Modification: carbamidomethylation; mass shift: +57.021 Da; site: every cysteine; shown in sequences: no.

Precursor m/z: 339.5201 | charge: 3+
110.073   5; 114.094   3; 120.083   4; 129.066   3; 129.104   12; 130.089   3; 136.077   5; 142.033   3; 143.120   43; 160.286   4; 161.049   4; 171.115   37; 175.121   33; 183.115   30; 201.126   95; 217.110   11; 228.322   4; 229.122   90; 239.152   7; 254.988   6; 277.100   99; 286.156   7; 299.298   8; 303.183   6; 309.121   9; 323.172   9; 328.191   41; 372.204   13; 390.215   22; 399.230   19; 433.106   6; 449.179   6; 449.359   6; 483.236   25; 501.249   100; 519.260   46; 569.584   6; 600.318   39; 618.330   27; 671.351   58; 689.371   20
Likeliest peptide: VEVAVESQR
Assignment confidence: very high
Competing matches: -
Modifications: none | Chemical formula: C42H73N13O16 | Calculated monoisotopic mass: 1015.5298 Da | Explained intensity: 71% | Cleavages seen: 7 of 8 | Organism: Homo sapiens | Neutral mass: 1015.538 Da
Peak assignments: 175.12 [y(1)] | 303.18 [y(2)] | 390.22 [y(3)] | 519.26 [y(4)] | 618.33 [y(5)] | 689.37 [y(6)] | 229.12 [b(2)] | 328.19 [b(3)] | 399.23 [b(4)] | 286.16 [y(2)-17] | 372.20 [y(3)-18] | 501.25 [y(4)-18] | 600.32 [y(5)-18] | 671.35 [y(6)-18] | 201.13 [a(2)] | 143.12 [internal-VA-28] | 171.12 [internal-VA]

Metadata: Sample organism: Homo sapiens. The digestion used trypsin. Fragmentation was carried out by HCD.